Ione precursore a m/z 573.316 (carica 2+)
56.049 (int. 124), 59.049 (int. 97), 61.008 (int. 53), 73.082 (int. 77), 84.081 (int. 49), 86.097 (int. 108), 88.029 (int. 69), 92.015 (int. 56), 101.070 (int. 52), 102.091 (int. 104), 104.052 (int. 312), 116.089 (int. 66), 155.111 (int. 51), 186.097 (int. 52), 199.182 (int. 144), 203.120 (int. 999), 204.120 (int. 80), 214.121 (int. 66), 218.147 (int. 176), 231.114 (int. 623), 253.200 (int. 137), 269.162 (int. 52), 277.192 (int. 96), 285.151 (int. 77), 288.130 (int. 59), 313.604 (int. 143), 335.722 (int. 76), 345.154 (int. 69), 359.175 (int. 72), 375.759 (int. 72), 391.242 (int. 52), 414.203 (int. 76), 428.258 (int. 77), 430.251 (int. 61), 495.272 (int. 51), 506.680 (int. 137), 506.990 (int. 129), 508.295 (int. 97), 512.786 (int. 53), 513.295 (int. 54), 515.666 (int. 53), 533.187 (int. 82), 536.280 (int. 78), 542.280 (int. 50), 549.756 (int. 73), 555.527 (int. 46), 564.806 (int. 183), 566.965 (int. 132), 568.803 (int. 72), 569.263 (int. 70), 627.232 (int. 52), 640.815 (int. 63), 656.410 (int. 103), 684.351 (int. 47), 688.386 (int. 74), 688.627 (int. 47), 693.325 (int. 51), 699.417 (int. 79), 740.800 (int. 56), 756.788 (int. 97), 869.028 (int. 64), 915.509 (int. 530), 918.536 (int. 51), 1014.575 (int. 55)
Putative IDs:
* MVGGIEEVIAK, probability 98%
Formula: C50H88N12O16S; Calculated mass: 1144.6162 Da; Bonds covered: 6 of 10; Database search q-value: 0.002; Source protein: ATP synthase subunit beta (L484_025862, W9R2H6); Order not shown by the fragments: E6-I9, A10-K11
Fragment annotation: immonium K-NH3 at 84.081; immonium L/I at 86.097; immonium M at 104.052; a2 at 203.120; y2 at 218.147; b2 at 231.114; b3 at 288.130; b4 at 345.154; precursor-NH3^2 at 564.806; b6-H2O at 569.263; y6 at 688.386; y9 at 915.509; y10 at 1014.575

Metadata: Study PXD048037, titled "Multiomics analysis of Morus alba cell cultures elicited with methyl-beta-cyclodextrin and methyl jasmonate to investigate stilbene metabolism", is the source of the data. The sample was taken from Morus alba. Recorded for this sample: material: suspension culture cells; extract: total protein, phenol extraction, tryptic digest; time: 72 h. Digestion enzyme: trypsin. Acquisition: CID on 6550 iFunnel Q-TOF LC/MS.